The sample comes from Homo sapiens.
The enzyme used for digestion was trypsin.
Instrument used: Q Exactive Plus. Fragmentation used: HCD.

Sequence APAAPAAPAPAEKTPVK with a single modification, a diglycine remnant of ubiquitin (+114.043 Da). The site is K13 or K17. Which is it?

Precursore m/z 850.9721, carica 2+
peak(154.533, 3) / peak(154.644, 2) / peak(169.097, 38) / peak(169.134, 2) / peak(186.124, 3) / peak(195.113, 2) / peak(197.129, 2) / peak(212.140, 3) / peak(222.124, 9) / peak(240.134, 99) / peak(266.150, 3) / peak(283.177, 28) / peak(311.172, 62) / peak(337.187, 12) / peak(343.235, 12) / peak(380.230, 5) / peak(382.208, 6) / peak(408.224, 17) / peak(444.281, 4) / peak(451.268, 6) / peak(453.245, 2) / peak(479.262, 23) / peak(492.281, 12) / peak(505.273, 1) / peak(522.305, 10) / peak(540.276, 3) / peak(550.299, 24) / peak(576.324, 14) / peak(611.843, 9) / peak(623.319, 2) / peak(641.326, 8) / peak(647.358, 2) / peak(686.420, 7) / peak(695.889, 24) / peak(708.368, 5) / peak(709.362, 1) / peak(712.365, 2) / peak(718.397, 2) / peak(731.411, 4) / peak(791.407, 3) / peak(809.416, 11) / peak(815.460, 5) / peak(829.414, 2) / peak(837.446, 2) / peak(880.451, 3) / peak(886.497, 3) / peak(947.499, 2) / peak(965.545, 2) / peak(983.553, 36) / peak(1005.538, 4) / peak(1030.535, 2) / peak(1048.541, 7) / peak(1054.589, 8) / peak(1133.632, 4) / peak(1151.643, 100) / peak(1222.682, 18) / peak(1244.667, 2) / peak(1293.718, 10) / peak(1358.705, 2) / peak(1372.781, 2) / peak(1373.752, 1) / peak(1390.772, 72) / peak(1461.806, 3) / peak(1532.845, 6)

The ion evidence from y3 at 343.235, y4 at 444.281 and b14 at 1358.705 matches a modified K13 and not a modification on K17. APAAPAAPAPAEK[GG]TPVK, with K13 as the site.

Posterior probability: 0.99
Labelled peaks: 169.097 (b2) | 169.134 (PV-28 internal) | 197.129 (PV internal) | 212.140 (a3) | 222.124 (b3-18) | 240.134 (b3) | 266.150 (PAP internal) | 283.177 (a4) | 311.172 (b4) | 337.187 (PAAP internal) | 343.235 (y3) | 380.230 (a5) | 408.224 (b5) | 444.281 (y4) | 451.268 (a6) | 479.262 (b6) | 492.281 (y8^2) | 505.273 (PAAPAP internal) | 522.305 (a7) | 540.276 (PAEK[GG] internal) | 550.299 (b7) | 576.324 (y10^2) | 611.843 (y11^2) | 641.326 (PAEK[GG]T internal) | 686.420 (y5) | 695.889 (y13^2) | 708.368 (PAPAEK[GG] internal) | 731.411 (y14^2) | 815.460 (y6) | 886.497 (y7) | 965.545 (y8-18) | 983.553 (y8) | 1054.589 (y9) | 1133.632 (y10-18) | 1151.643 (y10) | 1222.682 (y11) | 1293.718 (y12) | 1358.705 (b14) | 1373.752 (y13-17) | 1390.772 (y13) | 1461.806 (y14) | 1532.845 (y15)